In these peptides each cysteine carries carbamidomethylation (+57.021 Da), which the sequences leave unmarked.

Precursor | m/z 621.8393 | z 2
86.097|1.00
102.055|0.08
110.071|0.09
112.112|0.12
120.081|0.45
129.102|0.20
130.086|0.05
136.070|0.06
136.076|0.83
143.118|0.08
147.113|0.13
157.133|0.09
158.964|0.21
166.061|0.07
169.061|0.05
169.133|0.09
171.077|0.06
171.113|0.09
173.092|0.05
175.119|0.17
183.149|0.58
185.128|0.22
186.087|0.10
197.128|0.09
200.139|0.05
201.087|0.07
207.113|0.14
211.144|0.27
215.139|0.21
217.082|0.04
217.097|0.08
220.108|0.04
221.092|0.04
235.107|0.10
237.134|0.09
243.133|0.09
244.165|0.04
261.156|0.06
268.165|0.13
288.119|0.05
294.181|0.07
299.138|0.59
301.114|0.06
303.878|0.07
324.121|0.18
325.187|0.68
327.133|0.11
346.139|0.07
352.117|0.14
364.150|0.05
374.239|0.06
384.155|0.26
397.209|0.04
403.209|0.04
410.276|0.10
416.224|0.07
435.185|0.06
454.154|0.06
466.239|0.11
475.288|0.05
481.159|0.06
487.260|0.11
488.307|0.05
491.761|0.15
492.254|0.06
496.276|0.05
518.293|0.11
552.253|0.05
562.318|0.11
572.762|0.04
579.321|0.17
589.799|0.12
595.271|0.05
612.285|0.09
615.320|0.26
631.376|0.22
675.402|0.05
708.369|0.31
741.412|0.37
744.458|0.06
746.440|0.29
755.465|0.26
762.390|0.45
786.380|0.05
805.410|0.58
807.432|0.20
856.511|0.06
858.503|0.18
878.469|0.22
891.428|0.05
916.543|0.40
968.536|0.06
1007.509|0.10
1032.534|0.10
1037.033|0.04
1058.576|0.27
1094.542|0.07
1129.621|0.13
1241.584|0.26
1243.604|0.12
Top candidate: YYGIAISTLNK
Posterior probability: 99%
Alternative assignments: -
PTMs: none
Theoretical neutral mass: 1241.6656 Da
Cleavages seen: 9 of 10
Protein: Uncharacterized protein (NCAV_1031, A0A2K5ARD4)
Taxon: Candidatus Nitrosocaldus
Measured neutral mass: 1241.664 Da
Labelled peaks: 86.097 is immonium L/I, 136.076 is immonium Y, 299.138 is a2, 916.543 is y9, 746.440 is y7, 384.155 is b3, 129.102 is y1-H2O, 147.113 is y1, 327.133 is b2, 562.318 is y5, 261.156 is y2, 374.239 is y3, 675.402 is y6, 130.086 is y1-NH3, 475.288 is y4

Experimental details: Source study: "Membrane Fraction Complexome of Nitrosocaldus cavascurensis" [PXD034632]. The sample was taken from Candidatus Nitrosocaldus cavascurensis. The study investigates the subunit composition of the archaeal ammonia monooxygenase (AMO) complex using blue-native PAGE complexome profiling of membrane protein complexes. This dataset covers the thermophilic ammonia-oxidizing archaeon Nitrosocaldus cavascurensis, grown as a bioreactor batch culture; selected gel bands from one membrane preparation were analysed by mass spectrometry. The sample: material: cell membrane fraction; medium: freshwater medium with 1 mM ammonium chloride and 1 mM pyruvate; setting: bioreactor batch culture at 68 °C, pH 7.0; extract: n-dodecyl-beta-D-maltoside solubilized membrane proteins, blue-native PAGE gel bands. Enzymatic digestion was performed using trypsin. These spectra were measured on Q Exactive HF. Processing: isotope clusters collapsed and converted to charge 1; other peaks left as measured.